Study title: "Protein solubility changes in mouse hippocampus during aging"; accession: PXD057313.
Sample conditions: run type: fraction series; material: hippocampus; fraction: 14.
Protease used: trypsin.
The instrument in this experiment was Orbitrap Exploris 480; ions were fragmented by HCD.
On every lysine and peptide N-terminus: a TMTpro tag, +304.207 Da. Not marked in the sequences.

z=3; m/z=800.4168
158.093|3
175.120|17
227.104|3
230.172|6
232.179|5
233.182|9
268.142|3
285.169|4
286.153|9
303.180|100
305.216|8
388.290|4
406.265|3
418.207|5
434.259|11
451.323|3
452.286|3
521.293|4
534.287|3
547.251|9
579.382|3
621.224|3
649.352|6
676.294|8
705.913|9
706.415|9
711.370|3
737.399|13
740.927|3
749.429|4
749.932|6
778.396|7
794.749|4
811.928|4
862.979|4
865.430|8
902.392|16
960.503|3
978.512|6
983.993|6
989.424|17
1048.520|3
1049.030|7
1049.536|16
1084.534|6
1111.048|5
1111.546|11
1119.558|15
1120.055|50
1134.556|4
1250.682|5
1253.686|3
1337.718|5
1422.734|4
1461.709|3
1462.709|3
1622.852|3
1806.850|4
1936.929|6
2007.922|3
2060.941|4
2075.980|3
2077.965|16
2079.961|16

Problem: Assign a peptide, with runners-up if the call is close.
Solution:
  ESQESLKSPEEEDQR (confident)

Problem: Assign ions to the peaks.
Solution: 158.093: y1-NH3, 175.120: y1, 227.104: int(PE), 285.169: y2-H2O, 286.153: y2-NH3, 303.180: y2, 305.216: intact tag, 406.265: a1, 418.207: y3, 434.259: b1, 521.293: b2, 547.251: y4, 649.352: b3, 676.294: y5, 705.913: b7++, 706.415: b7++ isotope, 711.370: y9++, 749.429: b8++, 749.932: b8++ isotope, 778.396: b4, 865.430: b5, 902.392: y7, 960.503: b6-H2O, 978.512: b6, 989.424: y8, 1049.030: b13++, 1049.536: b13++ isotope

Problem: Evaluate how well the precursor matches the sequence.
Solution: Error +7.4 ppm vs. calculated m/z 800.4109.